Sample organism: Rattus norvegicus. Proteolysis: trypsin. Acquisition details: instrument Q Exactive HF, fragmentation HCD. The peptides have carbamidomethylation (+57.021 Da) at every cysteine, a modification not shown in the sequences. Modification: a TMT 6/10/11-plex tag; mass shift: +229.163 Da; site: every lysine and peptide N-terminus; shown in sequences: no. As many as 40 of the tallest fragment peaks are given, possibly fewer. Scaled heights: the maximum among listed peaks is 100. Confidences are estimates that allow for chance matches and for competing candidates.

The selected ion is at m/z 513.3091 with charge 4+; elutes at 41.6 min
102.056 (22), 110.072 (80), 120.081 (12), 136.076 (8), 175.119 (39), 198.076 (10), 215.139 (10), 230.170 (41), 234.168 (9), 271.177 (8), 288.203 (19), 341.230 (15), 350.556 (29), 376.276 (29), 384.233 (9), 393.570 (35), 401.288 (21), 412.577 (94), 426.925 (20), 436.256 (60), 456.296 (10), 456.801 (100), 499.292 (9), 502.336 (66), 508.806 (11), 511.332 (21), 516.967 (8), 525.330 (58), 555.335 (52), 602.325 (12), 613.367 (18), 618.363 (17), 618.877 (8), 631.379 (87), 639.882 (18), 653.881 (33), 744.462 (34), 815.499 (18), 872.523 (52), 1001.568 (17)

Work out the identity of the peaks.
E immonium at 102.056, H immonium at 110.072, y1 at 175.119, internal TL at 215.139, intact tag at 230.170, y2-NH3 at 271.177, y2 at 288.203, b5+++ at 350.556, b6+++ at 393.570, y3 at 401.288, b7+++ at 412.577, b8+++ at 436.256, b4++ at 456.801, y4 at 502.336, p-H2O++++ at 508.806, b10+++ at 516.967, b5++ at 525.330, b3 at 555.335, y5-H2O at 613.367, b7++ at 618.363, y5 at 631.379, b8++ at 653.881, y6 at 744.462, y7 at 815.499, y8 at 872.523, y9 at 1001.568

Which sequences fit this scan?
PLDKHEGALETLLR
Probability: 99%

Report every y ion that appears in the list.
y1, y2, y3, y4, y5, y6, y7, y8 and y9.

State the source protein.
Programmed cell death 6-interacting protein (Pdcd6ip, Q9QZA2), residues 57 to 70.

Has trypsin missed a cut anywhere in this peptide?
1 missed, following K4.

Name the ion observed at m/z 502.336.
At m/z 502.336: y4, corresponding to the last 4 residues (TLLR), charge 1+.